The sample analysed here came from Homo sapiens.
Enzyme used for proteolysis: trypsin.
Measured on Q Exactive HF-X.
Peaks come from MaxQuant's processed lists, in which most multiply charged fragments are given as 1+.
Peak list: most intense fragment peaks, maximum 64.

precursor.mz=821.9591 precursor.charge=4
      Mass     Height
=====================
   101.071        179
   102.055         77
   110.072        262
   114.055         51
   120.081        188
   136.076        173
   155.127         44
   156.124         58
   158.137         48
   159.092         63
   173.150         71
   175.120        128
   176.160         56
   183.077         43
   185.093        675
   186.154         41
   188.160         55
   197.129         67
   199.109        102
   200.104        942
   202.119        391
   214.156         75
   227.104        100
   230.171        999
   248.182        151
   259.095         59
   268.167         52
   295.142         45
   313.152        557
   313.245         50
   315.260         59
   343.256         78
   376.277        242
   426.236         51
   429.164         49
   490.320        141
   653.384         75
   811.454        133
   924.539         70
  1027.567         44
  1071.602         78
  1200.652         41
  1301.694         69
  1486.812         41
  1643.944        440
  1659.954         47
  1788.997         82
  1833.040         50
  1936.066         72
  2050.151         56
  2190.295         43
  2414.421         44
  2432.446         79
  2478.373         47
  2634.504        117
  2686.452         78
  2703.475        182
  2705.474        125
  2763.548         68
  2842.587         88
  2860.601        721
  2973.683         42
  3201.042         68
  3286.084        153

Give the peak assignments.
376.277 y1
490.320 y2
653.384 y3
811.454 y5
924.539 y6
1071.602 y7
1200.652 y8
1833.040 y11
2190.295 y12
114.055 b1
185.093 b2
313.152 b3
426.236 b4
2414.421 y14-NH3
2842.587 y18-NH3
295.142 b3-H2O
429.164 int PESD
101.071 immonium Q
102.055 immonium E
120.081 immonium F
136.076 immonium Y
230.171 whole tag

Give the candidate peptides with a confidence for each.
  (ac)-AAQIPESDQIK(tmt)QFK(tmt)EFLGTYNK(tmt) (confidence 0.99)